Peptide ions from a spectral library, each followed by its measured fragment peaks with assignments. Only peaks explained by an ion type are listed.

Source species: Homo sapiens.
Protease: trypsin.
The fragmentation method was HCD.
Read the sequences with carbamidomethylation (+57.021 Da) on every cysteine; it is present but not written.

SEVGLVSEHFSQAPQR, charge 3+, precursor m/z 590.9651
[101.072, 9](immonium Q)  [102.055, 7](immonium E)  [110.072, 42](immonium H)  [120.081, 15](immonium F)
[175.119, 9](y1)  [189.088, 90](a2)  [217.082, 100](b2)  [354.140, 12](int(SEH))
[400.232, 10](y3)  [593.784, 14](y10^2+)  [643.319, 10](y11^2+)  [643.823, 13](y11^2+ isotope)
[686.353, 39](y6)  [728.367, 33](y13^2+)  [728.871, 39](y13^2+ isotope)  [833.423, 36](y7)
[970.470, 12](y8)  [1099.525, 8](y9)  [1186.550, 14](y10)
Assignment confidence: 99%